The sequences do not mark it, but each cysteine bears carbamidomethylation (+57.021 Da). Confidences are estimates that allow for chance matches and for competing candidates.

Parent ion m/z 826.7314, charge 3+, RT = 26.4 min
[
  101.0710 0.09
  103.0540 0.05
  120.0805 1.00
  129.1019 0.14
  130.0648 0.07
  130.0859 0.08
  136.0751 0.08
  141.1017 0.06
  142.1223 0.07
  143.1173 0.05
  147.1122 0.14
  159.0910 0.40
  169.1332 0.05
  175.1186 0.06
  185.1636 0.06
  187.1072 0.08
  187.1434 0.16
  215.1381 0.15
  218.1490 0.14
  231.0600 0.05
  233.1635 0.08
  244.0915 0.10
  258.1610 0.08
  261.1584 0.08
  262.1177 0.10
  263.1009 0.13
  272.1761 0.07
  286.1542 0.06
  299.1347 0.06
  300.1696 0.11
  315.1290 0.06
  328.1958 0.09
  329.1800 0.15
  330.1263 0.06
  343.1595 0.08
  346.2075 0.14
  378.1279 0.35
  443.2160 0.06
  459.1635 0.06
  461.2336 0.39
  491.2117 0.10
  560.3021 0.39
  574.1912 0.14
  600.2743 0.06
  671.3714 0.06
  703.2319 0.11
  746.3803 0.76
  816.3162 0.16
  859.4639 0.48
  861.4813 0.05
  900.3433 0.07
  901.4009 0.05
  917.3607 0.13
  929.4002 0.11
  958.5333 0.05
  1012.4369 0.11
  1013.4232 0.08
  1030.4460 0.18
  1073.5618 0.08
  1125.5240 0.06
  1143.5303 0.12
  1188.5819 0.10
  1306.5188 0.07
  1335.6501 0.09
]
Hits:
* LTPSNCDELLFDDVIWVDQAK [secure, 99%]
Modifications: only the fixed ones; Elemental formula: C110H168N26O37S; Calculated monoisotopic mass: 2477.1784 Da; Intensity explained: 85%; Bond coverage: 14 of 20; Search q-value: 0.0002
Annotation: 147.1122 = y1 +K, 218.1490 = y2 +A, 346.2075 = y3 +Q, 461.2336 = y4 +D, 560.3021 = y5 +V, 746.3803 = y6 +W, 859.4639 = y7 +I, 958.5333 = y8 +V, 1073.5618 = y9 +D, 1188.5819 = y10 +D, 1335.6501 = y11 +F, 215.1381 = b2 +LT, 917.3607 = b8, 1030.4460 = b9 +L, 1143.5303 = b10 +L, 129.1019 = y1-H2O, 130.0859 = y1-NH3, 328.1958 = y3-H2O, 329.1800 = y3-NH3, 900.3433 = b8-NH3, 1012.4369 = b9-H2O, 1013.4232 = b9-NH3, 1125.5240 = b10-H2O, 187.1434 = a2, 231.0600 = int. DD, 233.1635 = int. LF-CO, 244.0915 = int. DQ, 258.1610 = int. WV-CO, 261.1584 = int. LF, 263.1009 = int. FD, 272.1761 = int. IW-CO, 286.1542 = int. WV, 299.1347 = int. PSN, 300.1696 = int. IW, 315.1290 = int. DQA, 330.1263 = int. DDV, 343.1595 = int. VDQ, 378.1279 = int. FDD, 459.1635 = int. PSNC, 491.2117 = int. LFDD, 574.1912 = int. PSNCD, 703.2319 = int. PSNCDE, 101.0710 = Q immonium, 120.0805 = F immonium, 159.0910 = W immonium

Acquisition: The protein sample was treated with trypsin for digestion. Which instrument and fragmentation? Q Exactive HF and HCD.